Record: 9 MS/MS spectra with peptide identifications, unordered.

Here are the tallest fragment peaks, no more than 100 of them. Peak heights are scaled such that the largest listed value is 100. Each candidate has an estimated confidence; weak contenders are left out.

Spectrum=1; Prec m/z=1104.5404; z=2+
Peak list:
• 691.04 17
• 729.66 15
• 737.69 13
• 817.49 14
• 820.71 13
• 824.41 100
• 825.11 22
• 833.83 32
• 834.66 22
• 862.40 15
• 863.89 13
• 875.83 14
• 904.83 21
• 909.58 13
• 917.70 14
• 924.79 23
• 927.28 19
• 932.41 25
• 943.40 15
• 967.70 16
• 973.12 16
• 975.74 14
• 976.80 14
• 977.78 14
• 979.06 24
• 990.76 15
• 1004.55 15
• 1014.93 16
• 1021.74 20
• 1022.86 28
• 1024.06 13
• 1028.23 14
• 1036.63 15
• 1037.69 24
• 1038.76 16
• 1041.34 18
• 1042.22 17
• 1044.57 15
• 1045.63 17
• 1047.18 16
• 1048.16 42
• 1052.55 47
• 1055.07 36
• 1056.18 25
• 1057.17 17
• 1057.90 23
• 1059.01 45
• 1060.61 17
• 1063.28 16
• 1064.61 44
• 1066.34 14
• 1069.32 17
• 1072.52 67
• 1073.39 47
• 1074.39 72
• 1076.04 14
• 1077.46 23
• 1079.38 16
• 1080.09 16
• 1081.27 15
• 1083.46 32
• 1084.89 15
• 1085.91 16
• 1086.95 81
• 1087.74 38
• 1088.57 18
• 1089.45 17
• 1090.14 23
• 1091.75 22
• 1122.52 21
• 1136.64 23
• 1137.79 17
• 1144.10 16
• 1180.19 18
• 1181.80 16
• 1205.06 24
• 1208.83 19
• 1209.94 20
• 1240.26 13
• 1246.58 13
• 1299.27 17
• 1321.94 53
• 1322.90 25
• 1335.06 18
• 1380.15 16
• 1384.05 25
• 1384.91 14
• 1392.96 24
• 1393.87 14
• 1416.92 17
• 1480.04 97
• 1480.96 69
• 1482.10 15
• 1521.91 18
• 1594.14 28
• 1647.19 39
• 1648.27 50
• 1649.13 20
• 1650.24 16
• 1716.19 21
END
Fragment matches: 1021.74 = y9, 1136.64 = y10, 1321.94 = y12, 1392.96 = y13, 1480.04 = y14, 729.66 = b7, 1072.52 = b11, 1073.39 = b11 13C, 1137.79 = y10 13C, 1322.90 = y12 13C, 1393.87 = y13 13C, 1480.96 = y14 13C
Peptide call: TSLADQISANADM[Oxidation]GEVIETVK (confidence 90%)
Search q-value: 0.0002
Precursor neutral mass: 2207.066 Da
Order taken from the database: T1-I7, N10-A11, M13-K21

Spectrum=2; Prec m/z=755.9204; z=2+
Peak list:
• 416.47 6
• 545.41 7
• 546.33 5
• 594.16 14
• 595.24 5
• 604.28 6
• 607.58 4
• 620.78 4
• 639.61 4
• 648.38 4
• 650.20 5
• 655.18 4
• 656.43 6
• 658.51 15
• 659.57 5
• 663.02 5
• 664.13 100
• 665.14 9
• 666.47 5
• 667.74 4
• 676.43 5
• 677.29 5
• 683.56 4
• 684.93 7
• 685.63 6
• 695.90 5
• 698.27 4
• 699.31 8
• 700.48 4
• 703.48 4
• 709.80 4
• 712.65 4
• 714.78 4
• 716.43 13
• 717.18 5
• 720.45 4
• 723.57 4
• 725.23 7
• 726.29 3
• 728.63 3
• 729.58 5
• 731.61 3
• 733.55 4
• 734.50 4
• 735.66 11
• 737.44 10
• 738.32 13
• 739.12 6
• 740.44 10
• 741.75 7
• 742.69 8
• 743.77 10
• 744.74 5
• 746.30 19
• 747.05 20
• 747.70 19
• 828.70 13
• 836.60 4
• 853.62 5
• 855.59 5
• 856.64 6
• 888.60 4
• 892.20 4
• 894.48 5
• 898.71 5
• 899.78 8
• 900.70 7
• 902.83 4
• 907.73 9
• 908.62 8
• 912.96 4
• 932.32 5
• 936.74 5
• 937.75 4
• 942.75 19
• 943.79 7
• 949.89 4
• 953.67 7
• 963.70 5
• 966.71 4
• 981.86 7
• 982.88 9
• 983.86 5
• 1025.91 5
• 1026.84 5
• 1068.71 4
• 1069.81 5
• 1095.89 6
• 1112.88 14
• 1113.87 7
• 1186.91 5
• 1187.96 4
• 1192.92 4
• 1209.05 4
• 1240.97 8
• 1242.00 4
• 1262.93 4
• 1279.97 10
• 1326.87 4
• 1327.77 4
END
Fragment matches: 416.47 = y4, 545.41 = y5, 658.51 = y6, 828.70 = y8, 942.75 = y9, 1112.88 = y11, 1240.97 = y12, 683.56 = b7, 740.44 = b8, 853.62 = b9, 966.71 = b10, 1279.97 = b13, 666.47 = b7-NH3, 723.57 = b8-NH3, 836.60 = b9-NH3, 1262.93 = b13-NH3, 747.05 = precursor-H2O++, 659.57 = y6 13C, 943.79 = y9 13C, 1113.87 = y11 13C, 1242.00 = y12 13C
Peptide call: AAQQGLNGILELAGR (confidence 99%)
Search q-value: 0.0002
Protein: RRM domain-containing protein (SELMODRAFT_151471, D8S0D1)
Position in protein: 328-342
Precursor neutral mass: 1509.826 Da
Order taken from the database: A1-Q3, G5-L6, L12-A13, G14-R15

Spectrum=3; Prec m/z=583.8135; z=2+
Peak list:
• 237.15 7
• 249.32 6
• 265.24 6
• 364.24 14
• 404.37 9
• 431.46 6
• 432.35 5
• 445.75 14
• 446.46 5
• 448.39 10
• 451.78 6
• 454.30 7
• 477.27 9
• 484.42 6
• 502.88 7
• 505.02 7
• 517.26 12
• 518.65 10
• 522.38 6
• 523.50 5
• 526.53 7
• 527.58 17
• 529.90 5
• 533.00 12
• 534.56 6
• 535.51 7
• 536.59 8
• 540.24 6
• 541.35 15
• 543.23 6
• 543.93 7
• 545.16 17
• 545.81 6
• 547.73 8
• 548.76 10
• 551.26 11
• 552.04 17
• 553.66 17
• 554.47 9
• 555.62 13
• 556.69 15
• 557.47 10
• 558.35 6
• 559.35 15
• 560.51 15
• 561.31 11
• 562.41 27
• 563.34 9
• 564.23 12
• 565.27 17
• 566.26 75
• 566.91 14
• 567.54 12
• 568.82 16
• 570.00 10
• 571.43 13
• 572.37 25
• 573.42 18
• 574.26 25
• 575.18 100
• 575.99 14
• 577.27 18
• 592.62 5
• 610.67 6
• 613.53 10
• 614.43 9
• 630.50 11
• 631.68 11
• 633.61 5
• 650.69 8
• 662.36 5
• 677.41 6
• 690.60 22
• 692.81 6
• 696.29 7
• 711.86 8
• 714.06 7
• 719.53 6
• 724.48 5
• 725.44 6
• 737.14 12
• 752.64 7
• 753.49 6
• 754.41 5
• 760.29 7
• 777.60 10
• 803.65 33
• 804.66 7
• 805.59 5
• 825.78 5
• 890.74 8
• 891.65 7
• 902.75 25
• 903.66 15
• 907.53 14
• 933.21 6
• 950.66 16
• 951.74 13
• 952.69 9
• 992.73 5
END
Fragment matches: 448.39 = y4, 562.41 = y5, 690.60 = y6, 803.65 = y7, 902.75 = y8, 265.24 = b2, 364.24 = b3, 477.27 = b4, 719.53 = b6, 992.73 = b9, 431.46 = y4-NH3, 575.18 = precursor-H2O++, 563.34 = y5 13C, 804.66 = y7 13C, 903.66 = y8 13C
Peptide call: TYVIQNSSVR (confidence 99%)
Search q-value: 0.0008
Precursor neutral mass: 1165.612 Da
Order taken from the database: T1-Y2, S7-V9

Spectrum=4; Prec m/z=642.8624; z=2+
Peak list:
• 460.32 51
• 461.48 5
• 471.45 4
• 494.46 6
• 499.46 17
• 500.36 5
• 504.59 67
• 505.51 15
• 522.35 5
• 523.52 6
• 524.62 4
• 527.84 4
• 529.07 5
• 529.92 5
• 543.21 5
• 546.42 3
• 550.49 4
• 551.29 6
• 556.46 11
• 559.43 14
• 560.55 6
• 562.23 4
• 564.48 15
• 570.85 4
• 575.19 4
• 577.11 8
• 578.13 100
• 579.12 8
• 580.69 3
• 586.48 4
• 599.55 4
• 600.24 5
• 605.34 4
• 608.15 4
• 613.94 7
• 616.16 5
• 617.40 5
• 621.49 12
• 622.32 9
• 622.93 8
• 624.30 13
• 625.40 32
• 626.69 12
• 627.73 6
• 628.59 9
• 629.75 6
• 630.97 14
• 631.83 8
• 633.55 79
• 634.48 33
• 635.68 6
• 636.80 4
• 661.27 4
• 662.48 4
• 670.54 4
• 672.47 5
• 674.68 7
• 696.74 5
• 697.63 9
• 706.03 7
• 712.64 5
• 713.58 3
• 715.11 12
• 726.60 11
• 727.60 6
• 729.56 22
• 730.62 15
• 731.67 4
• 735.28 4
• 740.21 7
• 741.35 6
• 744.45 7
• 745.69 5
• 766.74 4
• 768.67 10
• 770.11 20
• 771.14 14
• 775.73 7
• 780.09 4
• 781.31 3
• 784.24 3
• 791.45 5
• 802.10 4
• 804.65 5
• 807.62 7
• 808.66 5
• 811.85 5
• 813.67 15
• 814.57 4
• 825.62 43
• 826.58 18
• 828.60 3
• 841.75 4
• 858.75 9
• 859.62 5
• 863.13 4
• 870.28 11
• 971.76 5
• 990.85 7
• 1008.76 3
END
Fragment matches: 460.32 = y4, 559.43 = y5, 729.56 = y7, 971.76 = y9, 556.46 = b5, 726.60 = b7, 825.62 = b8, 807.62 = b8-H2O, 633.55 = precursor-H2O++, 461.48 = y4 13C, 560.55 = y5 13C, 727.60 = b7 13C, 826.58 = b8 13C
Peptide call: IAELEGLVPSTR (confidence 99%)
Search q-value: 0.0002
Protein: Starch synthase, chloroplastic/amyloplastic (SS6, D8R1R6)
Position in protein: 77-88
Precursor neutral mass: 1283.710 Da
Order taken from the database: I1-E3, L4-E5, G6-L7, P9-R12

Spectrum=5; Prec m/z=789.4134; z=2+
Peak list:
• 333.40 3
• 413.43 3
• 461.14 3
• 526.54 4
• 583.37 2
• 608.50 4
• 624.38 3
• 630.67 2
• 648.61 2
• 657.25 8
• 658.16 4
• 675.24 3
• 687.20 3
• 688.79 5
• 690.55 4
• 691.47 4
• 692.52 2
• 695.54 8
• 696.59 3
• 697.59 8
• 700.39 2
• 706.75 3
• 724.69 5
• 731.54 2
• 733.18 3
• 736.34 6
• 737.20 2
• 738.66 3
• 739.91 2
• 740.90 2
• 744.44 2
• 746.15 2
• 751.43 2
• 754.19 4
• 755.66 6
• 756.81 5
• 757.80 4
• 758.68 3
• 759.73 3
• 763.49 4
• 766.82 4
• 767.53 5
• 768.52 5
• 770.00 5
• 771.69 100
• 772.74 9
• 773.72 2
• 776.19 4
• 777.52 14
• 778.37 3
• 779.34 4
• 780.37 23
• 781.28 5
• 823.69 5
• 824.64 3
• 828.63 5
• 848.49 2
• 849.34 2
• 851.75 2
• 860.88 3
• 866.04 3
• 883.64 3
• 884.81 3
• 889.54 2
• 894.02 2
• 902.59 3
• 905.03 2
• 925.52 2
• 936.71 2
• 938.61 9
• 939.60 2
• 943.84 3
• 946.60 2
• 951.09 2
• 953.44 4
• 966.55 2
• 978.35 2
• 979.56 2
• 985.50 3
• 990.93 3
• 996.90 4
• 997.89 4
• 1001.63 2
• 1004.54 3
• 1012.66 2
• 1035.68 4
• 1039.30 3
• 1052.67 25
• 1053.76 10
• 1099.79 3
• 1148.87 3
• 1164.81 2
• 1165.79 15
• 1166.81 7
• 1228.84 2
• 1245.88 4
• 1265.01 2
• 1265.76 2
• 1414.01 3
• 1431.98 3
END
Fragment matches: 333.40 = y3, 608.50 = y5, 695.54 = y6, 823.69 = y7, 938.61 = y8, 1052.67 = y9, 1165.79 = y10, 413.43 = b4, 526.54 = b5, 755.66 = b7, 883.64 = b8, 1245.88 = b11, 1431.98 = b13, 1035.68 = y9-NH3, 1099.79 = b10-H2O, 1228.84 = b11-NH3, 780.37 = precursor-H2O++, 696.59 = y6 13C, 824.64 = y7 13C, 939.60 = y8 13C, 1053.76 = y9 13C, 1166.81 = y10 13C
Peptide call: LAEVLNDQSFQSVK (confidence 99%)
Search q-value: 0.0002
Precursor neutral mass: 1576.812 Da
Order taken from the database: L1-V4, F10-Q11, S12-V13

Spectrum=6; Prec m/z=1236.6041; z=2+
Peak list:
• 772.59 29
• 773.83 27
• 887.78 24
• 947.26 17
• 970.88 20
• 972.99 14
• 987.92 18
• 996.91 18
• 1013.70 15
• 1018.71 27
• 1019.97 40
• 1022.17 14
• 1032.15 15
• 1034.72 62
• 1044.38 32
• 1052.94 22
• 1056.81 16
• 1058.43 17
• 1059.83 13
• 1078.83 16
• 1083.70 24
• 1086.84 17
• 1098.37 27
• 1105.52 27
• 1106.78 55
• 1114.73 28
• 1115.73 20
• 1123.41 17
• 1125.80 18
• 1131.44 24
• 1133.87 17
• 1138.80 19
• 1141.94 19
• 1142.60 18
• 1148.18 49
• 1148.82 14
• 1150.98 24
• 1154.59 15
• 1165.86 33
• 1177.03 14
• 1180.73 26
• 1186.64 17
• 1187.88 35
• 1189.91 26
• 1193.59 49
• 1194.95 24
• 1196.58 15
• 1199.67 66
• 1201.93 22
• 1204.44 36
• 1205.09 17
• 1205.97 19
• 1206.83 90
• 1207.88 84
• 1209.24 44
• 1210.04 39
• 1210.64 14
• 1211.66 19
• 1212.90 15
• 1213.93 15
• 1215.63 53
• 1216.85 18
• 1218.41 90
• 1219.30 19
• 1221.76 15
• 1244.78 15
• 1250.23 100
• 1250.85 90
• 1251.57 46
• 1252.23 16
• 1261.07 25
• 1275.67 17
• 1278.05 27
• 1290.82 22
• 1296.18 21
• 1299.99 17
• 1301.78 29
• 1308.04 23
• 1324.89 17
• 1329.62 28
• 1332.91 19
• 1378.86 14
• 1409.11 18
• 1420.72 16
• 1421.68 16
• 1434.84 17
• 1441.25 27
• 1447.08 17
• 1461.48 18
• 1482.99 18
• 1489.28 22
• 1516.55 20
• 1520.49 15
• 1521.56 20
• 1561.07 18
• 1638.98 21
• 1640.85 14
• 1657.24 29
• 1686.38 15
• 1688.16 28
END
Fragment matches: 772.59 = y7, 887.78 = y8, 1034.72 = y9, 1206.83 = y11, 1106.78 = y20++, 1165.86 = b10, 1290.82 = y12-NH3, 1638.98 = y15-H2O, 1207.88 = y11 13C
Peptide call: FLPDDEVFTTTTAFDPNIVSSR (confidence 90%)
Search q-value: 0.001
Precursor neutral mass: 2471.194 Da
Order taken from the database: F1-L2, P3-T10, T12-A13, P16-R22

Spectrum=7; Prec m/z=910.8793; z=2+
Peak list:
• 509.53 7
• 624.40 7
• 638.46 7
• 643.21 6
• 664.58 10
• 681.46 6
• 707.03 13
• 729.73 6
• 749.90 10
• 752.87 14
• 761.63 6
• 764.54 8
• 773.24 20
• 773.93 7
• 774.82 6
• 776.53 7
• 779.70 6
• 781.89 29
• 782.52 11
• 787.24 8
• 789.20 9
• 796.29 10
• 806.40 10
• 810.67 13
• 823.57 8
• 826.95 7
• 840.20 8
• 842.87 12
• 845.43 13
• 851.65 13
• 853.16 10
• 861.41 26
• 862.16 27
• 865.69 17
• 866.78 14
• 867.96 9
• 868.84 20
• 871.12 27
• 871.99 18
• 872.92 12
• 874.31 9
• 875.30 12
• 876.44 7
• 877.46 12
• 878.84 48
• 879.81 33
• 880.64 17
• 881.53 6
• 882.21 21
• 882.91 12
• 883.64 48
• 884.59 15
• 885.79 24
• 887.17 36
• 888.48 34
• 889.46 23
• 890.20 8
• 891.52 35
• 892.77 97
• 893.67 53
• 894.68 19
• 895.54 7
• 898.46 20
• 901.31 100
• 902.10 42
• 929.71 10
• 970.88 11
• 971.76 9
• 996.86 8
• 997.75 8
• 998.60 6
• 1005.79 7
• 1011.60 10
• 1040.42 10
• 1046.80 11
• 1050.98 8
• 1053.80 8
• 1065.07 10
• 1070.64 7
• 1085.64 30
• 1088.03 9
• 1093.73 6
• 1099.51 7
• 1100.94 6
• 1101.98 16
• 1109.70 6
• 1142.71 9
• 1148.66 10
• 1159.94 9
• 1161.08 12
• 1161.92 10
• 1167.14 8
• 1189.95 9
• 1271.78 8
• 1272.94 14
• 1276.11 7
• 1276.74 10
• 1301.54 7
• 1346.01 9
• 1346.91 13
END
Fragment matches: 681.46 = y6, 796.29 = y7, 883.64 = y8, 1085.64 = y10, 781.89 = y15++, 884.59 = y8 13C
Peptide call: EEFGSGEDSSDTAQSFK (confidence 90%)
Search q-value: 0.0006
Protein: Uncharacterized protein (SELMODRAFT_440550, D8RCF8)
Position in protein: 96-112
Precursor neutral mass: 1819.744 Da
Order taken from the database: F3-E7, D8-S9, T12-K17

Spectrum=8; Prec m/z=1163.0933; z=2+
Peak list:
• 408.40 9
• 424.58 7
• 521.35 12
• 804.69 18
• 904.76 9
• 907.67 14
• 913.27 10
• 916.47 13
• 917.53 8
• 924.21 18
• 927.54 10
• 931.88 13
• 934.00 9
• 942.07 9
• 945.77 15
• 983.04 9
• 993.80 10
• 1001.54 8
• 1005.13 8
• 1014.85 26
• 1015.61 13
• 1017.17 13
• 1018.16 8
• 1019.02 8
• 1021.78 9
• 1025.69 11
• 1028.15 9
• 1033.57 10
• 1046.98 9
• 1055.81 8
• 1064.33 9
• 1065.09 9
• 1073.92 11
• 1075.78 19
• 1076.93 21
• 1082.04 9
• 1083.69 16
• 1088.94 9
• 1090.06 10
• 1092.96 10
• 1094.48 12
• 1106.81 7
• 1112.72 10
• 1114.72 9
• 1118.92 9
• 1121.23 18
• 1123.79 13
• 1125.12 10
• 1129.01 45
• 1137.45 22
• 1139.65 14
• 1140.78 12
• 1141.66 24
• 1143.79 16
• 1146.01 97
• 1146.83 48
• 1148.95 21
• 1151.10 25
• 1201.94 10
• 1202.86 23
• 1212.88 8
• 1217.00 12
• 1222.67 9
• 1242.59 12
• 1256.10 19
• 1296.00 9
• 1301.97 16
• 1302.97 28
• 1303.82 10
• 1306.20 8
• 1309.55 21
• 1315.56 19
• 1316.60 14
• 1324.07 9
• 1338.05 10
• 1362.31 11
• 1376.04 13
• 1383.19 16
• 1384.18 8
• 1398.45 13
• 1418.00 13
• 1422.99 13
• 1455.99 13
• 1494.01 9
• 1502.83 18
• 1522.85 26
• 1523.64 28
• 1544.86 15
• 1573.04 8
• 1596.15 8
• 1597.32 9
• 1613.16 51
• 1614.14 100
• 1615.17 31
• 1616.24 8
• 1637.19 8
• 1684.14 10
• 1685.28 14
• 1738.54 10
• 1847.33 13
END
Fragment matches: 804.69 = y7, 1073.92 = y10, 1202.86 = y11, 1301.97 = y12, 1613.16 = y15, 1684.14 = y16, 1847.33 = y17, 924.21 = y17++, 1090.06 = y20++, 408.40 = b3, 1123.79 = b10, 1422.99 = b13, 1055.81 = y10-H2O, 1596.15 = y15-NH3, 1106.81 = b10-NH3, 1597.32 = y15-NH3 13C
Peptide call: M[Oxidation]FLAYAPTIVEGLVNGDETIR (confidence 90%)
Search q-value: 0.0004
Precursor neutral mass: 2324.172 Da
Order taken from the database: F2-L3, P7-I9, G12-L13, N15-R21

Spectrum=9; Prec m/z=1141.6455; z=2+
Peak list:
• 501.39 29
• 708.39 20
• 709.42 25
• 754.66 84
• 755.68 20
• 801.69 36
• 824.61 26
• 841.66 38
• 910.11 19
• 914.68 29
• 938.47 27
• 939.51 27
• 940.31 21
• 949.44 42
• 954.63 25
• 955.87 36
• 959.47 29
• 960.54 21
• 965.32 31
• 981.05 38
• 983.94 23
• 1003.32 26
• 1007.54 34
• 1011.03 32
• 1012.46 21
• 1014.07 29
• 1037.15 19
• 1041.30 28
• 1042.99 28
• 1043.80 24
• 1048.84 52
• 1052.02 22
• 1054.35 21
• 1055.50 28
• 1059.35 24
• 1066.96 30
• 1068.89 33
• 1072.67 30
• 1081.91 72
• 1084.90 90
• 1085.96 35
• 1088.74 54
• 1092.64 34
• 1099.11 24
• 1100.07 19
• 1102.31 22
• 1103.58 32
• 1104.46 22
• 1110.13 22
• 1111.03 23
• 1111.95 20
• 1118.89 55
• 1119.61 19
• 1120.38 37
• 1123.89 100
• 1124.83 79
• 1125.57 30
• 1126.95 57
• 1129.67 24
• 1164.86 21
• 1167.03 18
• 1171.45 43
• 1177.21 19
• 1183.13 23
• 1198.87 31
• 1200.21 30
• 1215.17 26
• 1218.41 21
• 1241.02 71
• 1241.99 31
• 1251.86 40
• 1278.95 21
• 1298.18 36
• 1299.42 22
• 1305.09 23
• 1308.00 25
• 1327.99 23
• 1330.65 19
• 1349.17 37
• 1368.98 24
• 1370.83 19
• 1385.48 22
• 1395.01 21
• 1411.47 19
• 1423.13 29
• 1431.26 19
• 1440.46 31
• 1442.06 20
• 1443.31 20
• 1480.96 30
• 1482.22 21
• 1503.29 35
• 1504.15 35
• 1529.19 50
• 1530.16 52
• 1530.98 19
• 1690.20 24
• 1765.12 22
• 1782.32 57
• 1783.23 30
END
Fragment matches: 501.39 = y4, 754.66 = y7, 841.66 = y8, 955.87 = y9, 1084.90 = y10, 1241.02 = y12, 1368.98 = y13, 1482.22 = y14, 801.69 = b7, 914.68 = b8, 1042.99 = b9, 1198.87 = b11, 1327.99 = b12, 1442.06 = b13, 1529.19 = b14, 1782.32 = b17, 1066.96 = y10-H2O, 1081.91 = b10-H2O, 1765.12 = b17-NH3, 755.68 = y7 13C, 1085.96 = y10 13C, 1241.99 = y12 13C, 1530.16 = b14 13C, 1783.23 = b17 13C
Peptide call: FAEVLQILQGVENSPGVLQLK (confidence 90%)
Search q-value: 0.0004
Protein: Signal recognition particle subunit SRP72 (SELMODRAFT_166386, D8QYK3)
Position in protein: 103-123
Precursor neutral mass: 2281.276 Da
Order taken from the database: F1-I7, G10-V11, P15-V17, L18-K21

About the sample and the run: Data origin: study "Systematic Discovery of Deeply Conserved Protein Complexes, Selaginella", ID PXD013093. The biological source of the sample is Selaginella moellendorffii. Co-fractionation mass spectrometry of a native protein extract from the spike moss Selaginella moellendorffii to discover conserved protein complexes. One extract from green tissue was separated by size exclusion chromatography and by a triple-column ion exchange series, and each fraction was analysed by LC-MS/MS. Digestion enzyme: trypsin. Instrument used: Orbitrap Fusion Lumos. Low-resolution MS/MS; allow 0.5 m/z on fragment masses.